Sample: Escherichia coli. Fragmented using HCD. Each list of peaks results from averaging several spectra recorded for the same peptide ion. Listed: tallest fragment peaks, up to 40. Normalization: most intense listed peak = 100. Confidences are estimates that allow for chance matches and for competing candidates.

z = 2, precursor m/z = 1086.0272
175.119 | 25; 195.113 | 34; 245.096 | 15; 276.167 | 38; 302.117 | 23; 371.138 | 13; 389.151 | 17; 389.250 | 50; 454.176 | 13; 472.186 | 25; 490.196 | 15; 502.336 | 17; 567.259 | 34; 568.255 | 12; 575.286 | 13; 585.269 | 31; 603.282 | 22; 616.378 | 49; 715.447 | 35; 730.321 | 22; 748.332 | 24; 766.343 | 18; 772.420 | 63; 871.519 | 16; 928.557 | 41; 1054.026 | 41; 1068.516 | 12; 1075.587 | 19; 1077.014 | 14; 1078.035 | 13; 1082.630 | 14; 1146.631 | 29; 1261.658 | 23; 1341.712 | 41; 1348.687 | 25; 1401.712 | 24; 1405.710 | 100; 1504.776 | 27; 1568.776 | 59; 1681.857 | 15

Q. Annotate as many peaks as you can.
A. {"y1 +R": 175.119, "y2 +T": 276.167, "y3 +I": 389.250, "y4 +I": 502.336, "y5 +N": 616.378, "y6 +V": 715.447, "y9 +GGV": 928.557, "y10 +M[+15.9949]": 1075.587, "y11 +A": 1146.631, "y12 +D": 1261.658, "y13 +S": 1348.687, "y14 +G": 1405.710, "y15 +Y": 1568.776, "y16 +L": 1681.857, "b3 +GPM[+15.9949]": 302.117, "b4 +S": 389.151, "b5 +T": 490.196, "b6 +L": 603.282, "b7 +Y": 766.343, "y11-CH4SO": 1082.630, "y14-CH4SO": 1341.712, "y15-CH4SO": 1504.776, "b4-H2O": 371.138, "b5-H2O": 472.186, "b6-H2O": 585.269, "b7-H2O": 748.332, "a6": 575.286, "parent-CH4SO²⁺": 1054.026, "parent-H2O²⁺": 1077.014, "internal PM[+15.9949]": 245.096}

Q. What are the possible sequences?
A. {"GPM[+15.9949]STLYGSDAM[+15.9949]GGVVNIITR": "99%"}

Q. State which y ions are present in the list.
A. y1, y2, y3, y4, y5, y6, y9, y10, y11, y12, y13, y14, y15 and y16.